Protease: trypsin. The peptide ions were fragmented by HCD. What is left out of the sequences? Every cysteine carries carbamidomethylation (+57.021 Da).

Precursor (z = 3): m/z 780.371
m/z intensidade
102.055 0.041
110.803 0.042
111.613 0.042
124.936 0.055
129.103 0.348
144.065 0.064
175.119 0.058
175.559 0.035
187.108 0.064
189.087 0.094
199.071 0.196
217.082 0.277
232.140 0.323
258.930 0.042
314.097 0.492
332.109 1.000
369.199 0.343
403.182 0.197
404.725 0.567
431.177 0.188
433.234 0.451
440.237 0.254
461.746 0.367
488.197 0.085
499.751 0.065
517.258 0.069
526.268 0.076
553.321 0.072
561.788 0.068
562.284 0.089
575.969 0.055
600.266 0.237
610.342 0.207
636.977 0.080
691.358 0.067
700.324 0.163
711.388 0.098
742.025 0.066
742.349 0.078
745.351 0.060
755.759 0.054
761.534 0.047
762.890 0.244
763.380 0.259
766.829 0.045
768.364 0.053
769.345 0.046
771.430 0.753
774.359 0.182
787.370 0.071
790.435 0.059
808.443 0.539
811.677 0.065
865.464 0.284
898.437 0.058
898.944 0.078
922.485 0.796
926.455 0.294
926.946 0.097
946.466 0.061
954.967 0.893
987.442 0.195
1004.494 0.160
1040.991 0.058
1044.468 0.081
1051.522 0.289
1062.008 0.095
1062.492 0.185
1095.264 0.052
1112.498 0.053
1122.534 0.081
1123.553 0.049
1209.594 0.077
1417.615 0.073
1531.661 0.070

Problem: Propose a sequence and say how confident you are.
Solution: DTDVGGGGKGTGGASAEGGPTGLAHGR (99%)

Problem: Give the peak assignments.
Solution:
  175.119 y1
  232.140 y2
  369.199 y3
  440.237 y4
  553.321 y5
  610.342 y6
  711.388 y7
  808.443 y8
  404.725 y8++
  865.464 y9
  433.234 y9++
  922.485 y10
  461.746 y10++
  1051.522 y11
  526.268 y11++
  561.788 y12++
  1209.594 y13
  926.455 y22++
  954.967 y23++
  1004.494 y24++
  1062.008 y25++
  742.025 y26+++
  217.082 b2
  332.109 b3
  431.177 b4
  488.197 b5
  1417.615 b17
  1531.661 b19
  790.435 y8-H2O
  517.258 y11-H2O++
  768.364 y18-NH3++
  199.071 b2-H2O
  314.097 b3-H2O
  769.345 b9-H2O
  1112.498 b14-H2O
  600.266 b15-H2O++
  189.087 a2
  403.182 a4
  774.359 precursor-H2O+++
  102.055 immonium E